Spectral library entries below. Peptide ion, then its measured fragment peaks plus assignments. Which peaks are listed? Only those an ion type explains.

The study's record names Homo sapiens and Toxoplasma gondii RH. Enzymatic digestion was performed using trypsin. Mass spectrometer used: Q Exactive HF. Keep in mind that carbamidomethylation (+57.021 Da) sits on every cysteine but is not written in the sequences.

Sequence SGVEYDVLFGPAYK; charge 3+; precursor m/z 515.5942
120.0812	40	immonium F
129.1026	13	y1-H2O
130.0867	6	y1-NH3
136.0759	8	immonium Y
147.1132	9	y1
226.1196	4	b3-H2O
244.1302	6	b3
286.1401	5	internal GVE
302.1484	4	internal FGP
310.1766	14	y2
390.1287	5	internal EYD-H2O
408.1414	6	internal EYD
415.2324	8	internal LFGP
478.2669	29	y4
535.2881	51	y5
651.2600	17	b6
682.3585	100	y6
Match probability: 99%